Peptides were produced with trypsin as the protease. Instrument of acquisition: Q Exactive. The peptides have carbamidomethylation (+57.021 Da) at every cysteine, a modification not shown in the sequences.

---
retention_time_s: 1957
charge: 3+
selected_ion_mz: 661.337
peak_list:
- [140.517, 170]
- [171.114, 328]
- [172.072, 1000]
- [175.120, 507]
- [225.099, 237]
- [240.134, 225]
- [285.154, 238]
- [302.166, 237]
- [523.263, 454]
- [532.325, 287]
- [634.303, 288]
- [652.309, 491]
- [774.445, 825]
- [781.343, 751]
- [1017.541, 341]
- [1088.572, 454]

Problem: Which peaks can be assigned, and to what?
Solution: 175.120: y1, 532.325: y4, 774.445: y6, 1017.541: y8, 1088.572: y9, 225.099: b2, 523.263: b5, 652.309: b6, 781.343: b7, 634.303: b6-H2O, 171.114: internal AV

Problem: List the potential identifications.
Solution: HSQAVEELADQLEQTKR
Match confidence: firm

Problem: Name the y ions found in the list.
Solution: y1, y4, y6, y8 and y9.

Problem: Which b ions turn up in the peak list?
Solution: b2, b5, b6 and b7.